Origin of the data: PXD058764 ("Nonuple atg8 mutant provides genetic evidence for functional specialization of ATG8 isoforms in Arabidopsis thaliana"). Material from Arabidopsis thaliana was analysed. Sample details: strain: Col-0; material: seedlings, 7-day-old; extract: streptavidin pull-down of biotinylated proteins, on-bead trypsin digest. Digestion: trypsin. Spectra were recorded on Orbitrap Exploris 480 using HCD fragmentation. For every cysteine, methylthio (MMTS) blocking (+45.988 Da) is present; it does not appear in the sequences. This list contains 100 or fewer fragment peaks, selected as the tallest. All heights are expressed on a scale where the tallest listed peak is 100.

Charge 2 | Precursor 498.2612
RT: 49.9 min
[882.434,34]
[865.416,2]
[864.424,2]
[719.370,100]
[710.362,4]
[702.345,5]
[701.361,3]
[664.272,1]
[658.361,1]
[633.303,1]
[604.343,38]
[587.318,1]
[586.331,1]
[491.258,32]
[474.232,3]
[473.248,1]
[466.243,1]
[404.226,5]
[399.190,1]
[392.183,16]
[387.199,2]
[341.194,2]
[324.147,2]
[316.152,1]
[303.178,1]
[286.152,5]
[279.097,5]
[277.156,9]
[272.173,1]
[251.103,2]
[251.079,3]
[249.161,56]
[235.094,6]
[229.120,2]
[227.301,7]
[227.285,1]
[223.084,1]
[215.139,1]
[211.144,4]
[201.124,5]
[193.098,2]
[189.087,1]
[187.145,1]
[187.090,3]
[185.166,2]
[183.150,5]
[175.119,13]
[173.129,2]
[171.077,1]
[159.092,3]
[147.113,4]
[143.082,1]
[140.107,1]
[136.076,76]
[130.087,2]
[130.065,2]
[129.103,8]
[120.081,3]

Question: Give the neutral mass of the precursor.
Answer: The calculation (m/z − 1.00728) × 2 returns 994.508 Da.

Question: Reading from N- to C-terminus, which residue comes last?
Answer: R, that is, arginine.

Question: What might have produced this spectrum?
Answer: LYDISTQR [99%]

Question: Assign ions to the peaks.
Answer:
mz,ion
175.119,y1 +R
303.178,y2 +Q
404.226,y3 +T
491.258,y4 +S
604.343,y5 +I
719.370,y6 +D
882.434,y7 +Y
277.156,b2 +LY
392.183,b3 +D
286.152,y2-NH3
387.199,y3-NH3
473.248,y4-H2O
474.232,y4-NH3
586.331,y5-H2O
587.318,y5-NH3
701.361,y6-H2O
702.345,y6-NH3
864.424,y7-H2O
249.161,a2
171.077,internal ST-H2O
173.129,internal IS-CO
189.087,internal ST
201.124,internal IS
229.120,internal DI
251.103,internal YD-CO
279.097,internal YD
316.152,internal DIS
136.076,Y immonium

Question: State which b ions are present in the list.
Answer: b2 and b3.

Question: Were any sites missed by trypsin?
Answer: Zero.